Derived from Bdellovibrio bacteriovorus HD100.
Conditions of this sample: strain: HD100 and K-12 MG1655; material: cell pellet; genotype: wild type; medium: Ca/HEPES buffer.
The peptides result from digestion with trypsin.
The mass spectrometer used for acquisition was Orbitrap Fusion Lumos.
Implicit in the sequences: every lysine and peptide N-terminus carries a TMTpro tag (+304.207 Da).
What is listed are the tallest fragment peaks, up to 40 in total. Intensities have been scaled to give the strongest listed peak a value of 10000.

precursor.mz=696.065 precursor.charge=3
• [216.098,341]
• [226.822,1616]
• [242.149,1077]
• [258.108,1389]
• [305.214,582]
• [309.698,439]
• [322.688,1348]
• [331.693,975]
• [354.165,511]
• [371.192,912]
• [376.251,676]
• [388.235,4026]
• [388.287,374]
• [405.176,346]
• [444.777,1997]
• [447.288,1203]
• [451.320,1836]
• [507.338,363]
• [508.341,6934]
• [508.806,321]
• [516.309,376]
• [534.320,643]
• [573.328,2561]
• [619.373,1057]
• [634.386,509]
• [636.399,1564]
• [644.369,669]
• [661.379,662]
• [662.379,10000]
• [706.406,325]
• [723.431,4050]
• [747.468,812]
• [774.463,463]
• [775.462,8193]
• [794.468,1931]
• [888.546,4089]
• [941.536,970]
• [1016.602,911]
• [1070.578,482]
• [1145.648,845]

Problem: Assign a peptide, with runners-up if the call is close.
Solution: AASQILQEFASQGK
Confidence: 99%
Not ruled out: none in contention

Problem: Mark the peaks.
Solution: 662.379: b4, 775.462: b5, 508.341: y2, 888.546: b6, 723.431: y4, 794.468: y5, 451.320: y1, 636.399: y3, 258.108: internal QE, 447.288: b2, 242.149: internal QI, 619.373: y3-NH3, 941.536: y6, 371.192: internal LQE, 1016.602: b7, 1145.648: b8, 747.468: a5, 376.251: b1, 644.369: b4-H2O, 534.320: b3, 305.214: whole tag, 634.386: a4, 1070.578: y7, 516.309: b3-H2O, 405.176: internal QEF, 216.098: internal SQ, 706.406: y4-NH3